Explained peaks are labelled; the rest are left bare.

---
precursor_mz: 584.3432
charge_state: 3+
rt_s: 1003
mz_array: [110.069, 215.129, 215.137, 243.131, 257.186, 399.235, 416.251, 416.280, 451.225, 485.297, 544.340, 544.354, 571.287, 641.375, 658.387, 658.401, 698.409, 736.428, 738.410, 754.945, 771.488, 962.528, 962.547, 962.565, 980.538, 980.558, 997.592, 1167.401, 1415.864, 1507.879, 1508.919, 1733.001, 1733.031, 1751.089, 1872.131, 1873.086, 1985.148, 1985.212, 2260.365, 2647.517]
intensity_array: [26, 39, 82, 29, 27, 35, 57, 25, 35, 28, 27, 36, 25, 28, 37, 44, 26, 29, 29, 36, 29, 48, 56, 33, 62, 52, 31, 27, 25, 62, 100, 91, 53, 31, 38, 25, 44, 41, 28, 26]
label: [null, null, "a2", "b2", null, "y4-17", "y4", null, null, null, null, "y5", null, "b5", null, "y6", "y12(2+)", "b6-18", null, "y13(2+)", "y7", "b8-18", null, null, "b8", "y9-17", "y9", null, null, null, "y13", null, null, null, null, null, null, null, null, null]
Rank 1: ELIERIPELNKVARA
Confidence in the match: 99%
Mods: none
Elemental formula: C77H135N23O23
Precursor error: -1.3 ppm
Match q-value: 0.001
Residues whose order the peaks leave open: E1-L2, E4-R5, P7-E8, V12-A15

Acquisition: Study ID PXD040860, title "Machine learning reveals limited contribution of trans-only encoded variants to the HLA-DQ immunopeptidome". The sample under study is from Homo sapiens. HLA-DQ affinity purification with SPVL3 antibody from cell pellets, acid elution, offline C18 RP-HPLC fractionation at pH 2 (2-min fractions), with iRT peptides added; nanoLC C18 gradient, TripleTOF 5600, positive mode IDA with CID. Conditions of this sample: run type: fraction series; strain: IHW09060; material: HLA-homozygous B lymphoblastoid cells; medium: RPMI with 15% fetal bovine serum and sodium pyruvate; extract: HLA-DQ-bound peptides (SPVL3 antibody affinity eluate); fraction: RP-HPLC fraction 22. Note that the peptides were measured with no protease digestion. Acquisition instrument: TripleTOF 5600.